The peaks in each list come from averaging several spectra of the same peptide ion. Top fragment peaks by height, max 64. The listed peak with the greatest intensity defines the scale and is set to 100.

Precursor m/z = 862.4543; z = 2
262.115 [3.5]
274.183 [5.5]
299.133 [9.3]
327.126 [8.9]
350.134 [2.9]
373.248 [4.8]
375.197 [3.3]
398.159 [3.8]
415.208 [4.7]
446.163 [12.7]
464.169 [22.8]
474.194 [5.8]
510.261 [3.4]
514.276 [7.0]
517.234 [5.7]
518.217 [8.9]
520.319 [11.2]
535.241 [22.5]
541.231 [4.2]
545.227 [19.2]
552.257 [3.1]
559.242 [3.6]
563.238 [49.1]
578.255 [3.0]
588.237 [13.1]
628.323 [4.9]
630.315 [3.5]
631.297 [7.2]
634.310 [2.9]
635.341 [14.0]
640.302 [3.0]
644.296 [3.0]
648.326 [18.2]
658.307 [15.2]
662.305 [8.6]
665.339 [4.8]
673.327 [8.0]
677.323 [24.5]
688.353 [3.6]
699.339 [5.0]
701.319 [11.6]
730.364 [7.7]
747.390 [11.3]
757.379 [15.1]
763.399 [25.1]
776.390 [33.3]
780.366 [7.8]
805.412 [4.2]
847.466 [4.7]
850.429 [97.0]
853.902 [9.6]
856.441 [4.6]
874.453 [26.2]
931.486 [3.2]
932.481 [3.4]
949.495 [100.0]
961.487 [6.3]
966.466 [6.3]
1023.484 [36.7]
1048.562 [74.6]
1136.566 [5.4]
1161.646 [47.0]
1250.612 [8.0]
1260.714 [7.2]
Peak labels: b3 at 262.12 | y2 at 274.18 | int. FSD at 350.13 | y3 at 373.25 | int. SDVL at 415.21 | b5-H2O at 446.16 | b5 at 464.17 | y4 at 520.32 | a6 at 535.24 | b6-H2O at 545.23 | b6 at 563.24 | y5 at 635.34 | b7-H2O at 658.31 | b8-H2O at 757.38 | y6 at 763.40 | y7 at 850.43 | b9-H2O at 856.44 | b9 at 874.45 | y8-H2O at 931.49 | y8-H2O iso1 at 932.48 | y8 at 949.50 | b10 at 961.49 | y9 at 1048.56 | y10 at 1161.65 | y11 at 1260.71
Best match: GGFSDVLVVSQDFVVR [99%]
Formula: C78H122N20O24
Monoisotopic mass: 1722.8941 Da
Backbone bonds with an ion: 11 of 15
Residues whose order the peaks leave open: G1-F3, S4-D5, V15-R16

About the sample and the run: Sampled organism(s): Zea mays. Fragmentation: CID.